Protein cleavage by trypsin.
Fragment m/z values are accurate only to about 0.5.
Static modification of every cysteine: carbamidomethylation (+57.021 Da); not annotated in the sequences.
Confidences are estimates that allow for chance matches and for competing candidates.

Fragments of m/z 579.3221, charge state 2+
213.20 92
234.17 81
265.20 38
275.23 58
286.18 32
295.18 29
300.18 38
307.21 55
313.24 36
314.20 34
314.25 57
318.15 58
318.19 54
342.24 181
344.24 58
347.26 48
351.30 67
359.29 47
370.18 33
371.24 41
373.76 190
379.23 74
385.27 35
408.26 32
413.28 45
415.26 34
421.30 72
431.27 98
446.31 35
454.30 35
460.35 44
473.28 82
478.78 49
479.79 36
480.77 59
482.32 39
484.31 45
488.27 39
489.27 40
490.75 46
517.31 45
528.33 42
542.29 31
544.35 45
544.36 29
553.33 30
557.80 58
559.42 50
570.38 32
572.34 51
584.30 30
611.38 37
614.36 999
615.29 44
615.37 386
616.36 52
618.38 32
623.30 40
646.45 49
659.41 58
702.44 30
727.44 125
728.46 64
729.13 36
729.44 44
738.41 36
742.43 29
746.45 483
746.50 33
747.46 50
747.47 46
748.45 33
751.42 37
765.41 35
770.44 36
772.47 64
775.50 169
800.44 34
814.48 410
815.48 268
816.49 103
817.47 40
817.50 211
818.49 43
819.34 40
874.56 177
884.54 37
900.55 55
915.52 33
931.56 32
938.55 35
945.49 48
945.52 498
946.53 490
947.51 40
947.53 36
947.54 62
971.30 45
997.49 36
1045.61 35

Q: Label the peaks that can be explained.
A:
  213.20 b2
  344.24 b3
  413.28 b4-H2O
  431.27 b4
  473.28 y8 2+
  517.31 y4
  544.35 b5
  614.36 y5
  615.29 y5 isotope
  727.44 y6
  728.46 y6 isotope
  814.48 y7
  815.48 y7 isotope
  945.52 y8

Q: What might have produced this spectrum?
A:
1. IVMSLPLNDR (confidence 0.95)

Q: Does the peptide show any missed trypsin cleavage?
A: Missed cleavages: none.

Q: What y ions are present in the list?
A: y4, y5, y6, y7 and y8.

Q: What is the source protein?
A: SAGA complex subunit HFI1 (HFI1, Q12060), residues 184 to 193.